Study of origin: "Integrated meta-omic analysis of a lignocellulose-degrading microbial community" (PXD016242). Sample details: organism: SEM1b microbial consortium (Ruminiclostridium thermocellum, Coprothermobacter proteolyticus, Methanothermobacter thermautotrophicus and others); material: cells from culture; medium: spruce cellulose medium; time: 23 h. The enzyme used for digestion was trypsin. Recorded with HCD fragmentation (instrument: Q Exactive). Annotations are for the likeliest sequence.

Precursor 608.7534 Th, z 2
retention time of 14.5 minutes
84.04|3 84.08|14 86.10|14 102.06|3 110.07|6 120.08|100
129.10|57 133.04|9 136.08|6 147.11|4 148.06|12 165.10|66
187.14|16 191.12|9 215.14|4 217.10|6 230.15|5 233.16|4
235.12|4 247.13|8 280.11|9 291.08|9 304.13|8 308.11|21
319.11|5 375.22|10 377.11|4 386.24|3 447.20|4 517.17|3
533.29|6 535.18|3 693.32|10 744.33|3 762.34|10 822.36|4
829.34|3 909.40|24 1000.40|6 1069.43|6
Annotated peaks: 148.06 y_1; 247.13 y_2; 375.22 y_3; 533.29 y_5; 693.32 y_6; 822.36 y_7; 909.40 y_8; 308.11 b_2; 280.11 a_2; 230.15 int(TK); 319.11 int(C[+57.0215]GT); 377.11 int(C[+57.0215]SE); 386.24 int(GTKV); 447.20 int(C[+57.0215]GTK); 84.04 immonium E-18; 84.08 immonium K-17; 102.06 immonium E; 120.08 immonium F; 133.04 immonium C(cam)
Suggested sequence: FC[+57.0215]SEC[+57.0215]GTKVE
Confidence: confident, 99%
Share of listed intensity explained: 51%
Backbone bonds with an ion: 7 of 9
Species: Acetivibrio thermocellus
Residues the ladder does not order: F1-C2, G6-T7